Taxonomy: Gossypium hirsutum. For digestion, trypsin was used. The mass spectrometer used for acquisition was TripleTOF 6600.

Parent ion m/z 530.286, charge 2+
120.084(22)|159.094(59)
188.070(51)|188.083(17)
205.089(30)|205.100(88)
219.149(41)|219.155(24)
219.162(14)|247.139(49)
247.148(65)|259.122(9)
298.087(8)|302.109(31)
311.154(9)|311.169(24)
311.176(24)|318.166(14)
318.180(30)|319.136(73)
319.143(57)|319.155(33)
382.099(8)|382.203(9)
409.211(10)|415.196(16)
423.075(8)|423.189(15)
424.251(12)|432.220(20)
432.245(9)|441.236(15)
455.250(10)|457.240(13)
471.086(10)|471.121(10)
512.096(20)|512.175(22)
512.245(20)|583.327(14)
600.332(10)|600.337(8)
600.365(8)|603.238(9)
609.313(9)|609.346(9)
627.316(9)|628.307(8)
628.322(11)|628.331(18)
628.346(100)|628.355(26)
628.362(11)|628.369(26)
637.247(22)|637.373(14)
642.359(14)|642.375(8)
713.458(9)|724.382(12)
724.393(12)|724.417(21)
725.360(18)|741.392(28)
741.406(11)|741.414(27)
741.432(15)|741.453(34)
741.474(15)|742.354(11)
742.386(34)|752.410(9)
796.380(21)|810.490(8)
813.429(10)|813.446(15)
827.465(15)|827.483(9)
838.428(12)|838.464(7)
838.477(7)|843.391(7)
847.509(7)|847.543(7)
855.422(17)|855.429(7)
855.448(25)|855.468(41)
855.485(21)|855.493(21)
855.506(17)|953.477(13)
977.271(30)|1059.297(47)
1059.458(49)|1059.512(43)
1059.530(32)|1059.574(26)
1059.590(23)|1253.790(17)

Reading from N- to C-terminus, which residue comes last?
Tryptophan, symbol W.

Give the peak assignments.
ion	m/z
b6	628.346
y1	205.100
b2	247.148
immonium W	159.094
y2	319.143
b8	855.468
a2	219.149
y6	742.386
y2-NH3	302.109
b3	318.180
y3	432.220
b5-NH3	512.245
y6-NH3	725.360
y3-NH3	415.196
b7	741.432
b7-NH3	724.393
y7	813.429
a8	827.483
y5-NH3	628.307

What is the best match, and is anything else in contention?
VFAPNVLNW
P(correct): 95%

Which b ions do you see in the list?
b2, b3, b6, b7 and b8.